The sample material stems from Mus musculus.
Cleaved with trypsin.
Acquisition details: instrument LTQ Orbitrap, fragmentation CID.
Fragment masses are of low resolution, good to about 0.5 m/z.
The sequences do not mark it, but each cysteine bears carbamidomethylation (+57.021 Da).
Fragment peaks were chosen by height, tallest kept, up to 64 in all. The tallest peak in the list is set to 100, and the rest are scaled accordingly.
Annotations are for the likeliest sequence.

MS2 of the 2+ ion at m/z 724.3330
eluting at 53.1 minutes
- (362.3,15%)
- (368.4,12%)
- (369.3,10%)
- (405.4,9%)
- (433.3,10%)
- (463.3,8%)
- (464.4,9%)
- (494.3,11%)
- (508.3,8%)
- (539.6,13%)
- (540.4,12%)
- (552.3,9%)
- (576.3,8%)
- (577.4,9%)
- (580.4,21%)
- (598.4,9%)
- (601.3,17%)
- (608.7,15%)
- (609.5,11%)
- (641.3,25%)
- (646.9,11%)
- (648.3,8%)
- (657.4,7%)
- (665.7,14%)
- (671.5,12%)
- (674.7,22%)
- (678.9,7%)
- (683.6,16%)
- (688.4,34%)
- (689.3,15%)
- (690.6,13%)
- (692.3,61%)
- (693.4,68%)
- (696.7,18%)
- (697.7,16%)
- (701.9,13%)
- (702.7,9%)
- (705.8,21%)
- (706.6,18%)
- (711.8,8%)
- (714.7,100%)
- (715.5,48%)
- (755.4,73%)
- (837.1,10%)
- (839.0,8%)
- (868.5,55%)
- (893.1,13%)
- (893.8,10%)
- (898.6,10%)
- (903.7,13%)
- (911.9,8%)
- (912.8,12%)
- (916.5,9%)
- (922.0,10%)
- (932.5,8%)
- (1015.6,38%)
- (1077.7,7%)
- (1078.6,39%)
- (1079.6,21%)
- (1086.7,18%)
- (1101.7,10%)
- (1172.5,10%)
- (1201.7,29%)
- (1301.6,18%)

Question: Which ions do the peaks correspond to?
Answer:
  494.3 y4
  641.3 y5 +M(+15.99)
  755.4 y6 +N
  868.5 y7 +L
  1015.6 y8 +F
  508.3 y8++
  1086.7 y9 +A
  1201.7 y10 +D
  601.3 y10++
  362.3 b3 +VFD
  433.3 b4 +A
  580.4 b5 +F
  693.4 b6 +L
  1101.7 b9 +NM(+15.99)M(+15.99)
  1172.5 b10 +A
  1301.6 b11 +E
  552.3 a5

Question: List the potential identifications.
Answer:
- VFDAFLNM(+15.99)M(+15.99)AEK, 0.99